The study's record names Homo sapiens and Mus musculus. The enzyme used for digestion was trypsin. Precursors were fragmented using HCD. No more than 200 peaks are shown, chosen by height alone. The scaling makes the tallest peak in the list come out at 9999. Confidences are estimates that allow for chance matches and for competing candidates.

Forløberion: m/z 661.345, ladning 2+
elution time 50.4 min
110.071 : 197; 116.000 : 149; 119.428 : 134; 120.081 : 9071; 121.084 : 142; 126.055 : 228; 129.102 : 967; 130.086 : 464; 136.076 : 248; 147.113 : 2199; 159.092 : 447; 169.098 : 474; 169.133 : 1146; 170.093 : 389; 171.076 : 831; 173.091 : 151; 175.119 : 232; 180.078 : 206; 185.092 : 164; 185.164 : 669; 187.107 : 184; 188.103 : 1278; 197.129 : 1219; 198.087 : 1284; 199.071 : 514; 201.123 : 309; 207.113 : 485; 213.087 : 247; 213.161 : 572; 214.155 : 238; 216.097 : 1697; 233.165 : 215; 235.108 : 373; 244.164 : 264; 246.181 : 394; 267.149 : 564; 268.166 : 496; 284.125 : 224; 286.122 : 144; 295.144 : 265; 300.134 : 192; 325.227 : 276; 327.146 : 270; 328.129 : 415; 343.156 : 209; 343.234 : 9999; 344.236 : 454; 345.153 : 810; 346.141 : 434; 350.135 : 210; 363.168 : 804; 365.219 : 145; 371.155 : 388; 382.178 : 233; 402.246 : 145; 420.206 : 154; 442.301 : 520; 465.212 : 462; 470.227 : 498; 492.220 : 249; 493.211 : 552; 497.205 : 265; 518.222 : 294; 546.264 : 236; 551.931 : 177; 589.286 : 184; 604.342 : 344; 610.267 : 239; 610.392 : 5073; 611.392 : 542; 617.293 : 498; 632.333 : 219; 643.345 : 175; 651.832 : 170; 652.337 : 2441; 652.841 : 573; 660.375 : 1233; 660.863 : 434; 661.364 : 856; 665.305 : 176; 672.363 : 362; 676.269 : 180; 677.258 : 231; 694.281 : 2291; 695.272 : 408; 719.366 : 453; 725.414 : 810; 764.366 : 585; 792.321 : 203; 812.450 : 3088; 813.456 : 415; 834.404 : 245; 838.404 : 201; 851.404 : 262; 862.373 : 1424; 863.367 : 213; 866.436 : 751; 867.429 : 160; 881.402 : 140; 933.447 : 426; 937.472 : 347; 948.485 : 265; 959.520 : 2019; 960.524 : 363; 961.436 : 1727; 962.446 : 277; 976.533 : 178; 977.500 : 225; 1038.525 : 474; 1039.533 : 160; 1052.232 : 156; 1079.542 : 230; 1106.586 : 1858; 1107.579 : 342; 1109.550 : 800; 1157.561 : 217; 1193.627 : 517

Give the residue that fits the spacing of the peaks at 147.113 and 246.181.
The peaks are 99.068 apart, matching valine (V) with residue mass 99.068.

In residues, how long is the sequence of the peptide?
Residue count: 12.

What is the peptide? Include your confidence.
1. QSFFSDPAVPVK, probability 99%

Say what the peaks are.
- immonium F, 120.081
- immonium F M+1, 121.084
- y1-H2O, 129.102
- y1-NH3, 130.086
- y1, 147.113
- PA internal, 169.098
- VP-CO internal, 169.133
- DP-CO internal, 185.092
- a2, 188.103
- VP internal, 197.129
- b2-H2O, 198.087
- b2-NH3, 199.071
- SF-CO internal, 207.113
- DP internal, 213.087
- b2, 216.097
- SF internal, 235.108
- y2, 246.181
- FF-CO internal, 267.149
- PAV internal, 268.166
- DPA internal, 284.125
- FF internal, 295.144
- y3, 343.234
- y3 M+1, 344.236
- b3-H2O, 345.153
- b3-NH3, 346.141
- FSD internal, 350.135
- b3, 363.168
- PAVP internal, 365.219
- SDPA internal, 371.155
- SFF internal, 382.178
- y4, 442.301
- b4-H2O, 492.220
- b4-NH3, 493.211
- FFSD internal, 497.205
- y6, 610.392
- y6 M+1, 611.392
- p-H2O++, 652.337
- p-H2O++ M+1, 652.841
- b6-H2O, 694.281
- b6-NH3, 695.272
- y7, 725.414
- b7-NH3, 792.321
- y8, 812.450
- y8 M+1, 813.456
- b8-H2O, 862.373
- y9, 959.520
- y9 M+1, 960.524
- b9-H2O, 961.436
- b9-H2O M+1, 962.446
- y10, 1106.586
- b11-H2O, 1157.561
- y11, 1193.627
Another precursor seems to contribute: VLATAFDTTLGGR/2 at m/z 661.36, with y1 175.119, b2 213.161, y4 402.246, y6 604.342, y7 719.366, y8 866.436, y9 937.472, y10 1038.525, y11 1109.550